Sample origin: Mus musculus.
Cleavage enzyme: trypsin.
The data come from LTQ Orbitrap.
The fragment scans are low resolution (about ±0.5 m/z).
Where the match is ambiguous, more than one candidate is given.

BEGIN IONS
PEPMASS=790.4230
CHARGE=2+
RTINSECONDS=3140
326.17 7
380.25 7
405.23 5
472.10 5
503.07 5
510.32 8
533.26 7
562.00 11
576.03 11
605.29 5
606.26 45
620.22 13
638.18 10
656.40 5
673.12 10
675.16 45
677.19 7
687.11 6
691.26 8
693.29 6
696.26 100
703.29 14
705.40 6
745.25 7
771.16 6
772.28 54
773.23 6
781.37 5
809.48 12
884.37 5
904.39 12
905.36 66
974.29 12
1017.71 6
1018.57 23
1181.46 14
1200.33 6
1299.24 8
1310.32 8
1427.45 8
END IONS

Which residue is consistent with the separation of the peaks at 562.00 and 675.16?
Gap 113.16: leucine or isoleucine (L/I), residue mass 113.08.

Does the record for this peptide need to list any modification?
Yes. The peptide carries the following: a heavy SILAC label on K14.

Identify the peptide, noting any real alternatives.
VAVEYLDPSPEVQK(+6.02) 0.99

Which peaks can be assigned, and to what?
  380.25 y3
  562.00 b5
  606.26 y5
  675.16 b6
  693.29 y6
  696.26 y12-H2O 2+
  705.40 y12 2+
  772.28 b7-H2O
  781.37 p-H2O 2+
  905.36 y8
  974.29 b9
  1018.57 y9
  1181.46 y10
  1200.33 b11
  1299.24 b12
  1310.32 y11
  1427.45 b13

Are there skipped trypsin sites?
No, none.

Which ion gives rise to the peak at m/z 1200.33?
m/z 1200.33 is identified as b11, representing the first 11 residues (VAVEYLDPSPE), charge 1+.